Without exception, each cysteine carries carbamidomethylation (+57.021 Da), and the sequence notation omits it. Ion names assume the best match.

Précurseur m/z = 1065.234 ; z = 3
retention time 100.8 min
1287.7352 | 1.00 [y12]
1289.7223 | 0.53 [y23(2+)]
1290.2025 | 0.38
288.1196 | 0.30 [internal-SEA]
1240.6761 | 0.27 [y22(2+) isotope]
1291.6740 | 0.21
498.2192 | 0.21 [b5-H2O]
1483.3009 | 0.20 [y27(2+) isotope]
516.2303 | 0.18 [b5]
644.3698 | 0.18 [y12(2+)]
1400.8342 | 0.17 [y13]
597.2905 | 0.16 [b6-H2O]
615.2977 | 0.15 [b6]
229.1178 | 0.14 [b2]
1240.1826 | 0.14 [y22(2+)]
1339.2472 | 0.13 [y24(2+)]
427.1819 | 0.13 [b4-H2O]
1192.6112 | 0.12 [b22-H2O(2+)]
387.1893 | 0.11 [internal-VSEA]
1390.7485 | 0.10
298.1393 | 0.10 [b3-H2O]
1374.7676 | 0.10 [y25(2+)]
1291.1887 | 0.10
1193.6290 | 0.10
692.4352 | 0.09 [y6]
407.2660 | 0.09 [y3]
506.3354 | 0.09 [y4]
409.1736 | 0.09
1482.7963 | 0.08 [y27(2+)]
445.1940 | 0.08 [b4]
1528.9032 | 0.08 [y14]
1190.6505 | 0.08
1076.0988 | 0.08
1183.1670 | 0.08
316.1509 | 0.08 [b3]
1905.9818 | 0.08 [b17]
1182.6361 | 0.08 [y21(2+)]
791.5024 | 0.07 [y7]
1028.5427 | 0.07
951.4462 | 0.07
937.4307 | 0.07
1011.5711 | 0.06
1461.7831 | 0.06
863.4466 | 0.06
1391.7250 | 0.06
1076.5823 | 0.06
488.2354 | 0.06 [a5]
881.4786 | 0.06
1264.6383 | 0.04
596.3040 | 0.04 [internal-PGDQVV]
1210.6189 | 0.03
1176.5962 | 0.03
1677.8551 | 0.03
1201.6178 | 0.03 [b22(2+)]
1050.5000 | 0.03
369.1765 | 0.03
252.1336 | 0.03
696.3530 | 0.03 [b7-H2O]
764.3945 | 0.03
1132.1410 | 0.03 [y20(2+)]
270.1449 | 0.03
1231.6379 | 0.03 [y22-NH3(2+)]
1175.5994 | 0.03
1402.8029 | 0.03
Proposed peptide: EVSEAVVDTLESEYLKIPGDQVVSVVFIK picked at isotope +1
Probability correct: 90%
PTMs: none
Formula: C145H234N32O48
Protein match: Basement membrane-specific heparan sulfate proteoglycan core protein (HSPG2, P98160)
Location: 110-138
Protein's organism: Homo sapiens
Order not fixed by the main ion series: E1-V2, L10-L15, P18-V22, S24-V25, F27-K29

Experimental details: Organism(s): Homo sapiens. Recorded for this sample: material: lung tissue; clinical group: lung adenocarcinoma tumor; method: nanoLC-MS/MS, Q Exactive Plus, data-dependent, label-free. The sample was digested using trypsin. Method used for fragmentation: HCD.